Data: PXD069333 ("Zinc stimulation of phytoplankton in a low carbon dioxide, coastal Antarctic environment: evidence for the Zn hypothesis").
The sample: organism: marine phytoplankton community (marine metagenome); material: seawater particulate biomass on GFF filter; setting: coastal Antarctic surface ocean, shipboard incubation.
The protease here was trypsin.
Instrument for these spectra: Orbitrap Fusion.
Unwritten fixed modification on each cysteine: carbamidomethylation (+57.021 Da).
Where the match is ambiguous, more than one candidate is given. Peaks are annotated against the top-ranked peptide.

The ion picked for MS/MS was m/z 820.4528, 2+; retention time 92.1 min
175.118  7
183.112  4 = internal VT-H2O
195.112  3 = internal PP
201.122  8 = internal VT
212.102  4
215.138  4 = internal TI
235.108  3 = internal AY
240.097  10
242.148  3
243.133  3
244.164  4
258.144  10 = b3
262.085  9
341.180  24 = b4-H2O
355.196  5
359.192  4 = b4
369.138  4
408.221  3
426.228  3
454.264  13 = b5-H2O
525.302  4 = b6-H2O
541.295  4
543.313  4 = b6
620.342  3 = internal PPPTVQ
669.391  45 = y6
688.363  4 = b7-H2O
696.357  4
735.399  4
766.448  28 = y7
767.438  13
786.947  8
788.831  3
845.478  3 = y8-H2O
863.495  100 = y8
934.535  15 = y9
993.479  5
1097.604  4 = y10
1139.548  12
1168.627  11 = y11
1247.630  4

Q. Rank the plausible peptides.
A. SAVTIAYAPPPPTVQK
Estimated confidence: 99%
Other contenders: -